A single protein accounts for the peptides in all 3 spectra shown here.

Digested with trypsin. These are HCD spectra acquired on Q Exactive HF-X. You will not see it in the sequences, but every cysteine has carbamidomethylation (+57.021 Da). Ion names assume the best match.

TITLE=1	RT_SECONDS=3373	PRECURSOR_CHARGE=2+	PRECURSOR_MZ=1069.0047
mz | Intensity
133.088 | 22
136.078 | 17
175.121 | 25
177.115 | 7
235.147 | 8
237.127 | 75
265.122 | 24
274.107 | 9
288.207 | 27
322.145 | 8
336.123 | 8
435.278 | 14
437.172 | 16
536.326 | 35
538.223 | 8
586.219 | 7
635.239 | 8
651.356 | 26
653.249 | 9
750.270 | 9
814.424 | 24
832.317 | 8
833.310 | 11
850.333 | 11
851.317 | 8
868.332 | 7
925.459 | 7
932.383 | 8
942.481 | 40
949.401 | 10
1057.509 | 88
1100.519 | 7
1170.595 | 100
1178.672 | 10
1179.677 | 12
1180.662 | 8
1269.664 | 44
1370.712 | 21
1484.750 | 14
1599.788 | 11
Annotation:
  175.121 y1 +R
  288.207 y2 +L
  435.278 y3 +F
  536.326 y4 +T
  651.356 y5 +D
  814.424 y6 +Y
  942.481 y7 +Q
  1057.509 y8 +D
  1170.595 y9 +I
  1269.664 y10 +V
  1370.712 y11 +T
  1484.750 y12 +N
  1599.788 y13 +D
  265.122 b2 +TY
  322.145 b3 +G
  437.172 b4 +D
  538.223 b5 +T
  653.249 b6 +D
  925.459 y7-NH3
  635.239 b6-H2O
  750.270 b7-NH3
  850.333 b8-H2O
  851.317 b8-NH3
  949.401 b9-H2O
  237.127 a2
  274.107 GDT internal
  336.123 YGD internal
  136.078 imm(Y)
Best hit: TYGDTDNTVIDQYDTFLR, confident, 99%

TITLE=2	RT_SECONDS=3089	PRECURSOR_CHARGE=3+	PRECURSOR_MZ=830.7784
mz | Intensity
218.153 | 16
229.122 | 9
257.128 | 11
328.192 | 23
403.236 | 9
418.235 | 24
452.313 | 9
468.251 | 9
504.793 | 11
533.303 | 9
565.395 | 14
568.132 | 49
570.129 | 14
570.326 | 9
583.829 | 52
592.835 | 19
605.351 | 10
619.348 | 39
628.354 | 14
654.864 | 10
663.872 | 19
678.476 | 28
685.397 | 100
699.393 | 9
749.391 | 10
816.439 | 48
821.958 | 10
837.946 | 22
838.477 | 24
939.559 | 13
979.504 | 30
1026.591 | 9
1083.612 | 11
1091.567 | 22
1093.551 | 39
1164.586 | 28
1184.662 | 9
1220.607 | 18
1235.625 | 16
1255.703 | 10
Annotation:
  218.153 y2 +AK
  418.235 y4 +AE
  685.397 y7 +PAV
  816.439 y8 +M
  979.504 y9 +Y
  1093.551 y10 +N
  1164.586 y11 +A
  1235.625 y12 +A
  565.395 b5
  678.476 b6 +L
  939.559 b8 +CT
  1026.591 b9 +S
  1083.612 b10 +G
  1184.662 b11 +T
  592.835 b11++
  1255.703 b12 +A
  628.354 b12++
  663.872 b13++ +A
  699.393 b14++ +A
  837.946 b16++ +NY
  504.793 b9-H2O++
  533.303 b10-H2O++
  583.829 b11-H2O++
  619.348 b12-H2O++
  654.864 b13-H2O++
  257.128 AAN internal
  468.251 PAVAE internal
Best hit: RPVVLLCTSGTAAANYMPAVAEAK, confident, 99%

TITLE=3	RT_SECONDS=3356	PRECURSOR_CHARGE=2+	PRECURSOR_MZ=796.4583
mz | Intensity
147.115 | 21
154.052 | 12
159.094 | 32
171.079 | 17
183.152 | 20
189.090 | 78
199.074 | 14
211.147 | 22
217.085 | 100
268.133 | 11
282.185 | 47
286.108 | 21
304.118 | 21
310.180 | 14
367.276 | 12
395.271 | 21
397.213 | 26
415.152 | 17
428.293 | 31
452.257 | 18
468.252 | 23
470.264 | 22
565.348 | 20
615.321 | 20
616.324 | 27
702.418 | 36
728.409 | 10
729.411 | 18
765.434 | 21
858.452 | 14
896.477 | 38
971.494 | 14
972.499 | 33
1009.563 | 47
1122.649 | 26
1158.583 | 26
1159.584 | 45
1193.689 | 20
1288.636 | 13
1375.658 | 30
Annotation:
  147.115 y1 +K
  428.293 y4 +PAL
  565.348 y5 +H
  765.434 y7 +AE
  896.477 y8 +M
  1009.563 y9 +L
  1122.649 y10 +I
  1193.689 y11 +A
  702.418 y13++ +PL
  189.090 b2 +ST
  470.264 b5 +PLA
  171.079 b2-H2O
  268.133 b3-H2O
  452.257 b5-H2O
  282.185 PLA internal
  395.271 PLAI internal
Best hit: STPLAILMAEHPALK, confident, 99%
Likely interfering peptide: SESEWNELFASYK/2 at m/z 795.37, with b2 217.085, b3 304.118, y2 310.180, y3 397.213, y4 468.252, y5 615.321, y6 728.409, y8 971.494

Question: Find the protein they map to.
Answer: 2-succinyl-5-enolpyruvyl-6-hydroxy-3-cyclohexene-1-carboxylate synthase (menD, A0A7Z8CZF7, Carnobacterium divergens).

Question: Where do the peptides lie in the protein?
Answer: STPLAILMAEHPALK (35-49), RPVVLLCTSGTAAANYMPAVAEAK (72-95), TYGDTDNTVIDQYDTFLR (260-277).

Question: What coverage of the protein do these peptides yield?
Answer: The peptides cover 57 of the 581 residues, i.e. 10%.